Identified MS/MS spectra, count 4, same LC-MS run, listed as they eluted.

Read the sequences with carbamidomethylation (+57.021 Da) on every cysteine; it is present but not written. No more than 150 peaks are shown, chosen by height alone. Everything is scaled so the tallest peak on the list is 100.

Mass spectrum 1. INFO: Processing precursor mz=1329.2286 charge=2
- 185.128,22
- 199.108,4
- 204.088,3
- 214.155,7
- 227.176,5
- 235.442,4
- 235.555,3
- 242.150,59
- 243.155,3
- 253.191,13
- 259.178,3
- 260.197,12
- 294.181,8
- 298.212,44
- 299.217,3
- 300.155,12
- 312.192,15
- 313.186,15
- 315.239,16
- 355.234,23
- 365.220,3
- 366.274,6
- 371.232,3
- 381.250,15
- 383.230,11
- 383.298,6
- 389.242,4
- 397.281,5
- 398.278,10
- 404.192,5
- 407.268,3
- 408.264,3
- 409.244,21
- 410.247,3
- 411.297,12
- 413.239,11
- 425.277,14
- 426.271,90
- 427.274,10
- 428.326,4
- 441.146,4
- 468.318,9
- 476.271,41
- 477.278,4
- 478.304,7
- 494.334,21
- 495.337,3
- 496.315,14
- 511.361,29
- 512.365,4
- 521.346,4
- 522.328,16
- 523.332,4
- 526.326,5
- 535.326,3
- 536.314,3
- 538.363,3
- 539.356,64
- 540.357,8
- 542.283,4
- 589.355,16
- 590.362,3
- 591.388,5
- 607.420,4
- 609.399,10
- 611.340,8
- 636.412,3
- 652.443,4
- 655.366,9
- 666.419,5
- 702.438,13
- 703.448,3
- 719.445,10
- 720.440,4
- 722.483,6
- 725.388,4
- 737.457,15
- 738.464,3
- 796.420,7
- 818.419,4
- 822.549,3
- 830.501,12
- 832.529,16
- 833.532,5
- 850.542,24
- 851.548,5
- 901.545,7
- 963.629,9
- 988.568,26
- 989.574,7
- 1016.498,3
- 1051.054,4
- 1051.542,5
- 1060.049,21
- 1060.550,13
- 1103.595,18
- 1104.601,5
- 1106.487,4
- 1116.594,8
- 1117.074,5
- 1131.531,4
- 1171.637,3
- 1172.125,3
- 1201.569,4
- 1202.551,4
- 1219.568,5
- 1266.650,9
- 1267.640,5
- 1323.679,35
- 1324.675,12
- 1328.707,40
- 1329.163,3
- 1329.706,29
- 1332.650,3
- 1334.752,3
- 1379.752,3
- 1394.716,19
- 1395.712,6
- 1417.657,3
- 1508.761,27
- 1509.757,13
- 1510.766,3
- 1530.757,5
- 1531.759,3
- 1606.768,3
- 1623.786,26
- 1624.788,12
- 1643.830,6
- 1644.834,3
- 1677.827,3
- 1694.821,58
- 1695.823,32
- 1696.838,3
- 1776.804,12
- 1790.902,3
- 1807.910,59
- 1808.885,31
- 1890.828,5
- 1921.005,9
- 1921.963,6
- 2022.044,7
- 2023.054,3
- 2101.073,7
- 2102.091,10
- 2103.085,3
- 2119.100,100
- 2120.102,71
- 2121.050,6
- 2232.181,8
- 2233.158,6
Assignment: ALLQLPTIIADNAGYDSAQLISELK
Assignment confidence: 99%
Modified residues: none; Bond coverage: 21 of 24; Species: Psylliodes chrysocephalus; Precursor neutral mass: 2656.443 Da; Residues the ladder does not order: A1-L2, S17-A18, L24-K25
Labelled peaks:
- b_2, 185.13
- int(PT), 199.11
- int(LQ-CO), 214.16
- int(LL), 227.18
- int(LQ), 242.15
- int(LQ) isotope, 243.16
- y_2, 260.20
- int(LPT-H2O), 294.18
- b_3, 298.21
- b_3 isotope, 299.22
- int(IAD), 300.16
- int(LPT), 312.19
- int(AQL), 313.19
- int(LLQ), 355.23
- y_3-H2O, 371.23
- y_3, 389.24
- a_4, 398.28
- b_4-H2O, 408.26
- b_4-NH3, 409.24
- b_4-NH3 isotope, 410.25
- int(IIAD), 413.24
- int(LPTI), 425.28
- b_4, 426.27
- b_4 isotope, 427.27
- int(LLQL), 468.32
- y_4, 476.27
- y_4 isotope, 477.28
- int(PTIIA), 496.32
- a_5, 511.36
- a_5 isotope, 512.37
- b_5-H2O, 521.35
- b_5-NH3, 522.33
- b_5-NH3 isotope, 523.33
- b_5, 539.36
- b_5 isotope, 540.36
- y_5, 589.36
- y_5 isotope, 590.36
- int(PTIIAD), 611.34
- b_6, 636.41
- y_6, 702.44
- b_7-H2O, 719.45
- b_7, 737.46
- b_7 isotope, 738.46
- a_8, 822.55
- y_7, 830.50
- b_8-H2O, 832.53
- b_8-H2O isotope, 833.53
- b_8, 850.54
- b_8 isotope, 851.55
- b_9, 963.63
- y_9, 988.57
- y_9 isotope, 989.57
- y_20-H2O²⁺, 1051.05
- y_20-NH3²⁺, 1051.54
- y_20²⁺, 1060.05
- y_20²⁺ isotope, 1060.55
- y_10, 1103.60
- y_10 isotope, 1104.60
- y_21²⁺, 1116.59
- y_11, 1266.65
- y_12, 1323.68
- y_12 isotope, 1324.68
- y_13, 1394.72
- y_13 isotope, 1395.71
- y_14, 1508.76
- y_14 isotope, 1509.76
- y_14 2nd isotope, 1510.77
- y_15-NH3, 1606.77
- y_15, 1623.79
- y_15 isotope, 1624.79
- y_16, 1694.82
- y_16 isotope, 1695.82
- y_16 2nd isotope, 1696.84
- y_17, 1807.91
- y_18, 1921.01
- y_19, 2022.04
- y_19 isotope, 2023.05
- y_20-H2O, 2101.07
- y_20-H2O isotope, 2102.09
- y_20-H2O 2nd isotope, 2103.09
- y_20, 2119.10
- y_20 isotope, 2120.10
- y_21, 2232.18

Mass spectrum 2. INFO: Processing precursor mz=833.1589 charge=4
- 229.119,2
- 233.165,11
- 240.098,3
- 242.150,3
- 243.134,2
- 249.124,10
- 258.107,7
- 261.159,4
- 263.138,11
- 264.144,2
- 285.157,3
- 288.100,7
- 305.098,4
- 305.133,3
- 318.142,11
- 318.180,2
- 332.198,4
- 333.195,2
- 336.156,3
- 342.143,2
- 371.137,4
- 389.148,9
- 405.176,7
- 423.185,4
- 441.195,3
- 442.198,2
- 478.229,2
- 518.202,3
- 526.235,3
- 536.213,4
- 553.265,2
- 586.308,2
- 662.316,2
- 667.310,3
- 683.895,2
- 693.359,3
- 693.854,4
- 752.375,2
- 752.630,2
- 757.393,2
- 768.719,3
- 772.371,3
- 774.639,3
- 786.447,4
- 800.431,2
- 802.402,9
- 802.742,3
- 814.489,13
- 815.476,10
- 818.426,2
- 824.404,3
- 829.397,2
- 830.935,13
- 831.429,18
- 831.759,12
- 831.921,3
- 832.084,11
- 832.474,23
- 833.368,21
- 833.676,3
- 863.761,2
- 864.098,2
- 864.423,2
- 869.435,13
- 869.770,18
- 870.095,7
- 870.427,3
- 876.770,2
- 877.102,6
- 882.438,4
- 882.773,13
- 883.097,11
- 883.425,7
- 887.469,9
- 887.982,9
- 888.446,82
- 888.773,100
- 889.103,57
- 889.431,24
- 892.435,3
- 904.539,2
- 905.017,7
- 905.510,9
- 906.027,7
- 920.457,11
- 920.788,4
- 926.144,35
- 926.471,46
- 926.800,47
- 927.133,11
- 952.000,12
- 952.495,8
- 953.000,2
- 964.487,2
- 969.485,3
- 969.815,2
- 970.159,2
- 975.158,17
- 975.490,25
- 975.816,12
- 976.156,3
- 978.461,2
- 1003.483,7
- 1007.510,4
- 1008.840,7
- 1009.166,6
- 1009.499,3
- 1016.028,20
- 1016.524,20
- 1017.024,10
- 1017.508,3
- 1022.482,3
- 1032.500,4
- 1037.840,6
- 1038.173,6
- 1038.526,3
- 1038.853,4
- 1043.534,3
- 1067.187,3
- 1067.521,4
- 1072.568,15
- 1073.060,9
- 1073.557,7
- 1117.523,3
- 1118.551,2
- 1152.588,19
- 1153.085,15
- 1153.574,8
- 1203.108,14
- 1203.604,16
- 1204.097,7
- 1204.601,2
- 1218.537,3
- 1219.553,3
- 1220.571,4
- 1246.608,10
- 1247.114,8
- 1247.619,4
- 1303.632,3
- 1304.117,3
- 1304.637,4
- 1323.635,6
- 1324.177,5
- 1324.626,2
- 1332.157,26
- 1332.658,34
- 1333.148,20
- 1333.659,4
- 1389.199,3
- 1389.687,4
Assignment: MSSTFIGNSTCIQELFKRISEQFTAMFR
Assignment confidence: 99%
Modified residues: only the fixed ones; Bond coverage: 18 of 27; Species: Psylliodes chrysocephalus; Precursor neutral mass: 3328.606 Da; Residues the ladder does not order: M1-S2, R18-Q22, F23-M26, F27-R28
Labelled peaks:
- int(FI-CO), 233.17
- int(QE-H2O), 240.10
- int(IQ), 242.15
- int(EL), 243.13
- int(TF), 249.12
- int(QE), 258.11
- int(FI), 261.16
- int(IGN), 285.16
- b_3-H2O, 288.10
- int(STF-H2O), 318.14
- int(FIG), 318.18
- int(STF), 336.16
- b_4-H2O, 389.15
- int(EQF), 405.18
- int(SSTF), 423.19
- b_5-H2O, 536.21
- b_6, 667.31
- y_11²⁺, 693.36
- y_11²⁺ isotope, 693.85
- y_12²⁺, 757.39
- y_18³⁺, 768.72
- y_6, 772.37
- y_19³⁺, 802.40
- y_19³⁺ isotope, 802.74
- y_13²⁺, 830.94
- y_20³⁺, 831.43
- y_20³⁺ isotope, 831.76
- y_21³⁺, 869.44
- y_21³⁺ isotope, 869.77
- y_7-H2O, 882.44
- y_14²⁺, 887.47
- y_22³⁺, 888.45
- y_22³⁺ isotope, 888.77
- y_22³⁺ 2nd isotope, 889.10
- y_22³⁺ 3rd isotope, 889.43
- y_23³⁺, 926.14
- y_23³⁺ isotope, 926.47
- y_23³⁺ 2nd isotope, 926.80
- y_23³⁺ 3rd isotope, 927.13
- y_15²⁺, 952.00
- y_15²⁺ isotope, 952.50
- y_15²⁺ 2nd isotope, 953.00
- y_24³⁺, 975.16
- y_24³⁺ isotope, 975.49
- y_24³⁺ 2nd isotope, 975.82
- y_24³⁺ 3rd isotope, 976.16
- b_26³⁺, 1003.48
- y_16-NH3²⁺, 1007.51
- y_25³⁺, 1008.84
- y_25³⁺ isotope, 1009.17
- y_25³⁺ 2nd isotope, 1009.50
- y_16²⁺, 1016.03
- y_16²⁺ isotope, 1016.52
- y_16²⁺ 2nd isotope, 1017.02
- y_26³⁺, 1037.84
- y_26³⁺ isotope, 1038.17
- y_17²⁺, 1072.57
- y_18²⁺, 1152.59
- y_18²⁺ isotope, 1153.09
- y_19²⁺, 1203.11
- y_19²⁺ isotope, 1203.60
- y_19²⁺ 2nd isotope, 1204.10
- y_19²⁺ 3rd isotope, 1204.60
- y_20²⁺, 1246.61
- y_20²⁺ isotope, 1247.11
- y_20²⁺ 2nd isotope, 1247.62
- y_21²⁺, 1303.63
- y_22-NH3²⁺, 1323.64
- y_22²⁺, 1332.16
- y_22²⁺ isotope, 1332.66
- y_22²⁺ 2nd isotope, 1333.15
- y_22²⁺ 3rd isotope, 1333.66

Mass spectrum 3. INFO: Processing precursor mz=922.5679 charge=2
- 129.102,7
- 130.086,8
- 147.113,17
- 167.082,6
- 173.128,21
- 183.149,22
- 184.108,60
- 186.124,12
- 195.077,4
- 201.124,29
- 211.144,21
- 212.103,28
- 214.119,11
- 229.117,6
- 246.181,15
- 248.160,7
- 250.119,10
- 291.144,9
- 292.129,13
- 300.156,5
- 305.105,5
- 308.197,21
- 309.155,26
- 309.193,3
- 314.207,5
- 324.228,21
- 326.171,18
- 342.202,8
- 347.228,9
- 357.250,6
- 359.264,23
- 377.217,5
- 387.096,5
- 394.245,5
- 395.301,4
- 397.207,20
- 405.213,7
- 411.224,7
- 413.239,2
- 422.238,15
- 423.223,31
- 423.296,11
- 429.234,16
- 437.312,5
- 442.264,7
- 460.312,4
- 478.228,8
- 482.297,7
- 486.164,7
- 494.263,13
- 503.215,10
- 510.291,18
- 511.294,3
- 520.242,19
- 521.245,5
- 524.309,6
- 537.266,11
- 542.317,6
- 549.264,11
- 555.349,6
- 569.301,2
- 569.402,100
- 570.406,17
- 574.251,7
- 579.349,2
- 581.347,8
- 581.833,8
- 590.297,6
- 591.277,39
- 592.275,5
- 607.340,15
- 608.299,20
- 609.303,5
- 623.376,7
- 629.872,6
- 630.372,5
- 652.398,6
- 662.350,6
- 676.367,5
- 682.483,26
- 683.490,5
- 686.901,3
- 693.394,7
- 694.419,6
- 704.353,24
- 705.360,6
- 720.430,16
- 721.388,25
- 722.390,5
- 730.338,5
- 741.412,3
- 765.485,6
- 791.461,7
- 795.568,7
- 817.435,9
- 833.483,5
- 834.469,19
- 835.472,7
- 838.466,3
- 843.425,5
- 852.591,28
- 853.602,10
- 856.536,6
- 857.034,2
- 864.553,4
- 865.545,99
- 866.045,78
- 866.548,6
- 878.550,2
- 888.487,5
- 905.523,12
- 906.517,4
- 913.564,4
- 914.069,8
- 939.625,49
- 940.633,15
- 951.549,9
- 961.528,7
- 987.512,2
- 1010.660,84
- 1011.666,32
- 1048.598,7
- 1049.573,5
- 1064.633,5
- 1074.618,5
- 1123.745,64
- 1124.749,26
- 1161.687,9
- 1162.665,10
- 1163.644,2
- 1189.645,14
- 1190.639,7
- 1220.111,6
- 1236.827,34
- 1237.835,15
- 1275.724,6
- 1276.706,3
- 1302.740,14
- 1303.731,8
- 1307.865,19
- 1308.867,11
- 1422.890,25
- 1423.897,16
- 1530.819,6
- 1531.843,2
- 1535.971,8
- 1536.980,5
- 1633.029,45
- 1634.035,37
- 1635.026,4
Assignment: NPPIDALIASGILPILVK
Assignment confidence: 99%
Modified residues: none; Bond coverage: 16 of 17; Species: Psylliodes chrysocephalus; Precursor neutral mass: 1843.121 Da; Residues the ladder does not order: P14-I15
Labelled peaks:
- y_1-H2O, 129.10
- y_1-NH3, 130.09
- y_1, 147.11
- int(PI-CO), 183.15
- a_2, 184.11
- b_2-NH3, 195.08
- int(ID-CO), 201.12
- int(PI), 211.14
- b_2, 212.10
- int(ID), 229.12
- y_2, 246.18
- b_3-H2O, 291.14
- b_3-NH3, 292.13
- int(IDA), 300.16
- int(PPI), 308.20
- b_3, 309.16
- int(ILP), 324.23
- int(PID), 326.17
- y_3, 359.26
- a_4, 394.25
- int(PIDA), 397.21
- b_4-NH3, 405.21
- int(IDAL), 413.24
- b_4, 422.24
- int(PPID), 423.22
- int(PILV), 423.30
- int(ILPI), 437.31
- int(PPIDA), 494.26
- int(PIDAL), 510.29
- int(PIDAL) isotope, 511.29
- b_5-NH3, 520.24
- b_5-NH3 isotope, 521.25
- b_5, 537.27
- y_5, 569.40
- y_5 isotope, 570.41
- b_6-H2O, 590.30
- b_6-NH3, 591.28
- int(PPIDAL), 607.34
- b_6, 608.30
- b_6 isotope, 609.30
- int(PIDALI), 623.38
- y_6, 682.48
- y_6 isotope, 683.49
- a_7, 693.39
- b_7, 721.39
- b_7 isotope, 722.39
- y_7, 795.57
- b_8, 834.47
- b_8 isotope, 835.47
- y_8, 852.59
- y_17-H2O²⁺, 856.54
- y_17-H2O²⁺ isotope, 857.03
- y_17²⁺, 865.55
- y_17²⁺ isotope, 866.05
- y_17²⁺ 2nd isotope, 866.55
- b_9-NH3, 888.49
- p-H2O²⁺, 913.56
- p-H2O²⁺ isotope, 914.07
- y_9, 939.63
- y_9 isotope, 940.63
- y_10, 1010.66
- y_10 isotope, 1011.67
- y_11, 1123.75
- y_11 isotope, 1124.75
- y_12, 1236.83
- y_12 isotope, 1237.84
- b_13, 1275.72
- y_13, 1307.87
- y_13 isotope, 1308.87
- y_14, 1422.89
- y_14 isotope, 1423.90
- y_15, 1535.97
- y_15 isotope, 1536.98
- y_16, 1633.03
- y_16 isotope, 1634.04
- y_16 2nd isotope, 1635.03

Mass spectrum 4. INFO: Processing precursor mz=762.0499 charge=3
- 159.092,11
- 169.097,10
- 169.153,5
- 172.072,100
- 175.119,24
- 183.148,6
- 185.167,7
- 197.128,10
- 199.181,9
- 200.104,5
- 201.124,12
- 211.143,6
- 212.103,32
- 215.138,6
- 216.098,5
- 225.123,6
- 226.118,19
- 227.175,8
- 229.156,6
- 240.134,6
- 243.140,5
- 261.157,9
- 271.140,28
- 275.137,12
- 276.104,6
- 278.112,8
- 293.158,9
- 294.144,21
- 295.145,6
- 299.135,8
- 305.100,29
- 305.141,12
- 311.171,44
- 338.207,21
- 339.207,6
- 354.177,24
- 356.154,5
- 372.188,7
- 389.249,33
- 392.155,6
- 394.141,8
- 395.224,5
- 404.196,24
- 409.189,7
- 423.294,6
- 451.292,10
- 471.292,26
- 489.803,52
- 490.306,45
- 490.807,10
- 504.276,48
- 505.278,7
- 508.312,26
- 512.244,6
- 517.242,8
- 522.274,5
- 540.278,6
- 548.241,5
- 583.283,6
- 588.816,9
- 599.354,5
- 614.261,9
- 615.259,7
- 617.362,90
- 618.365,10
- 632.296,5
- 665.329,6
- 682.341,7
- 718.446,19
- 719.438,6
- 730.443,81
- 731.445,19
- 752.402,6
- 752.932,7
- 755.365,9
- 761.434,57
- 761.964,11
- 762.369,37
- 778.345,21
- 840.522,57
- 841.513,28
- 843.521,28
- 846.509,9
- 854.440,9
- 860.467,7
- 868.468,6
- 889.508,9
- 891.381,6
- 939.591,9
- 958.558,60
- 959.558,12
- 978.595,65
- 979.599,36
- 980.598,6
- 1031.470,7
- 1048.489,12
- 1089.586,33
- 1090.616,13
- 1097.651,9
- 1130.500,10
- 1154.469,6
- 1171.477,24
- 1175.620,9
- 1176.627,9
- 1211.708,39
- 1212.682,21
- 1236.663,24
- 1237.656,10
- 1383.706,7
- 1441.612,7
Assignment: GNVPAANYNFFMDILLDTIR
Assignment confidence: 99%
Modified residues: none; Bond coverage: 11 of 19; Species: Psylliodes chrysocephalus; Precursor neutral mass: 2283.128 Da; Residues the ladder does not order: G1-N2, P4-F10, T18-I19
Labelled peaks:
- b_2, 172.07
- y_1, 175.12
- int(PAA), 240.13
- b_3, 271.14
- int(NVP), 311.17
- int(PAAN), 354.18
- y_3, 389.25
- int(NYN), 392.16
- int(FMD), 394.14
- int(NFF), 409.19
- y_4, 504.28
- y_4 isotope, 505.28
- int(PAANY), 517.24
- y_5-H2O, 599.35
- y_5, 617.36
- y_5 isotope, 618.37
- y_6, 730.44
- y_6 isotope, 731.45
- y_7, 843.52
- y_8, 958.56
- y_8 isotope, 959.56
- b_10-NH3, 1031.47
- b_10, 1048.49
- y_9, 1089.59
- y_10, 1236.66
- y_10 isotope, 1237.66
- b_13, 1441.61

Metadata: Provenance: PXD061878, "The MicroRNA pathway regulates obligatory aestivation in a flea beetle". The origin of the sample is Psylliodes chrysocephalus. Conditions of this sample: material: whole body, adult females (pool of 4). Proteolytic enzyme: trypsin. The spectra come from Q Exactive, and fragmentation was by HCD.